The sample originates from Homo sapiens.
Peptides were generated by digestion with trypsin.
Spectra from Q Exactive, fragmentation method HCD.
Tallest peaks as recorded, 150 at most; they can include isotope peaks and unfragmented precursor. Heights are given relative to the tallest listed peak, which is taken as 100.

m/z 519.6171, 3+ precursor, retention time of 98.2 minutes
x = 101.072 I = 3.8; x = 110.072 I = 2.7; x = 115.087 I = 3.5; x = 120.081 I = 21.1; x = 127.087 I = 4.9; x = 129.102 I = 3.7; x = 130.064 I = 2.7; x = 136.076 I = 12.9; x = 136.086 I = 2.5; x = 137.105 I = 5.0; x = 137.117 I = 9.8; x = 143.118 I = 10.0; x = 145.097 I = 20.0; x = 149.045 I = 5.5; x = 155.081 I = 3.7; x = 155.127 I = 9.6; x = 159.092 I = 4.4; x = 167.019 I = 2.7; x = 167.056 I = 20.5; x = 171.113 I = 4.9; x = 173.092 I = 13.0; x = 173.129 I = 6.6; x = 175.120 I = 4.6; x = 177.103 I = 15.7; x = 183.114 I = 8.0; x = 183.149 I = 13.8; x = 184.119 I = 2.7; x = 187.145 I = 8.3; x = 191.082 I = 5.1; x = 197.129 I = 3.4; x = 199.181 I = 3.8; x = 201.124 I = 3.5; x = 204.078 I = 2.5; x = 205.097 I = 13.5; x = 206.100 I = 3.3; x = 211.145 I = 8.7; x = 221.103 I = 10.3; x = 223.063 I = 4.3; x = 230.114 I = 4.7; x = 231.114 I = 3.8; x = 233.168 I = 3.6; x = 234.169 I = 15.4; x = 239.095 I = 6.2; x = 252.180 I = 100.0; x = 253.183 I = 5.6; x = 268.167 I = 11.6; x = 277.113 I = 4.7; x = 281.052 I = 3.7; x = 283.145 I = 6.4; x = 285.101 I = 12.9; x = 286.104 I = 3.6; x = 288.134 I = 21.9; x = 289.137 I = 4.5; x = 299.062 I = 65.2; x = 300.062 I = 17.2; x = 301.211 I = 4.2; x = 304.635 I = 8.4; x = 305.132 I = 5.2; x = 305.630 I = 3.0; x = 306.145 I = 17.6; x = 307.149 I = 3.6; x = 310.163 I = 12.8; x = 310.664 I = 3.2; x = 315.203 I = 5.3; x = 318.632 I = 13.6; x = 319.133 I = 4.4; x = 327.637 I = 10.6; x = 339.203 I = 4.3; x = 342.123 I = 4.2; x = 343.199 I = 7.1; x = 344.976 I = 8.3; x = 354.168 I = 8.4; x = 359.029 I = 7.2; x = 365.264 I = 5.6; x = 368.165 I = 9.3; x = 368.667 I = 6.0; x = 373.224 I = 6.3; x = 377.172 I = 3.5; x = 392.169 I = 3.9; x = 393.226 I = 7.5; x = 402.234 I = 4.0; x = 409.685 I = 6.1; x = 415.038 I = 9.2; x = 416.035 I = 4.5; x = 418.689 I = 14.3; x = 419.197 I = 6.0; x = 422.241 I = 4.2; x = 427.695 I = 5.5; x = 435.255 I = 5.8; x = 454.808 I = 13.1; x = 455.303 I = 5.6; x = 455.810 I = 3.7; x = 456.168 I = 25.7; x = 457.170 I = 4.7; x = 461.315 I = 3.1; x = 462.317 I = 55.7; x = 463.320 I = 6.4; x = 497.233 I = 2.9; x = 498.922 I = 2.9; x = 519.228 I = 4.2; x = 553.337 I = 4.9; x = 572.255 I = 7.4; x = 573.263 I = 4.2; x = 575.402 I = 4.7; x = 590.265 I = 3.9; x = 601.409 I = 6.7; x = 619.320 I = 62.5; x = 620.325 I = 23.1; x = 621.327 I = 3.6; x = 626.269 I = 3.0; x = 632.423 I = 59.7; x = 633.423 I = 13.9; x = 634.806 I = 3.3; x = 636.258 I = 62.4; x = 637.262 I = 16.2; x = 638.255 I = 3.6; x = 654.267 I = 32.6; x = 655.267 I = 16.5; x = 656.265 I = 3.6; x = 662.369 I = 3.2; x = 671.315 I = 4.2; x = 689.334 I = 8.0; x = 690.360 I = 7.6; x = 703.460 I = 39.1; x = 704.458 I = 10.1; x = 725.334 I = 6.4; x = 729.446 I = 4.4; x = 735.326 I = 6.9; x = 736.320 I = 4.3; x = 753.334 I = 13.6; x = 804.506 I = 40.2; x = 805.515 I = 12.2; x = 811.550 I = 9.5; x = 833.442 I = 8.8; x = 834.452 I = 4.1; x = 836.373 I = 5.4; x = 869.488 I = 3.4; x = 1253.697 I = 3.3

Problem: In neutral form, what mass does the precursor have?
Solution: It comes to 1555.829 Da, via (m/z − 1.00728) × 3.

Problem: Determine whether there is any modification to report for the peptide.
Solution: Yes. The peptide carries the following: oxidation on M1 and a heavy SILAC label on K16.

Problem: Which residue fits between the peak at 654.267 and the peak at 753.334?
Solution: Peak-to-peak difference 99.067; matches valine (V), residue mass 99.068.

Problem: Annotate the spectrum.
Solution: 155.127: y1 +K[+8.0142] | 252.180: y2 +P | 365.264: y3 +L | 462.317: y4 +P | 575.402: y5 +L | 632.423: y6 +G | 703.460: y7 +A | 804.506: y8 +T | 285.101: b2 +M[+15.9949]H | 342.123: b3 +G | 456.168: b5 +GG | 277.113: b6^2 +P | 654.267: b7 +T | 327.637: b7^2 | 753.334: b8 +V | 377.172: b8^2 | 427.695: b9^2 +T | 137.117: y1-18 | 234.169: y2-18 | 221.103: b2-64 | 392.169: b5-64 | 590.265: b7-64 | 636.258: b7-18 | 318.632: b7-18^2 | 689.334: b8-64 | 735.326: b8-18 | 368.165: b8-18^2 | 836.373: b9-18 | 418.689: b9-18^2 | 626.269: a7 | 127.087: int. GP-28 | 143.118: int. GL-28 | 145.097: int. TA-28 | 155.081: int. GP | 171.113: int. GL | 173.092: int. TA | 173.129: int. TV-28 | 183.114: int. TV-18 | 183.149: int. LP-28 | 201.124: int. TV | 211.145: int. LP | 230.114: int. TAG | 268.167: int. GLP | 339.203: int. AGLP | 343.199: int. TAGL | 110.072: immonium H | 184.119: int. TV-18 isotope | 253.183: y2 isotope | 286.104: b2 isotope | 319.133: b7-18^2 isotope | 368.667: b8-18^2 isotope | 457.170: b5 isotope | 463.320: y4 isotope | 633.423: y6 isotope | 637.262: b7-18 isotope | 655.267: b7 isotope | 656.265: b7 2nd isotope | 704.458: y7 isotope | 805.515: y8 isotope

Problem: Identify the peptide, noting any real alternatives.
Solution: M[+15.9949]HGGGPTVTAGLPLPK[+8.0142]
Assignment confidence: 0.99

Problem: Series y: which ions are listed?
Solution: y1, y2, y3, y4, y5, y6, y7 and y8.

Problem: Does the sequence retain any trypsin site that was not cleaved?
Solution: Zero missed sites.

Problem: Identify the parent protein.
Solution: C-1-tetrahydrofolate synthase, cytoplasmic (MTHFD1, P11586), residues 706 to 721.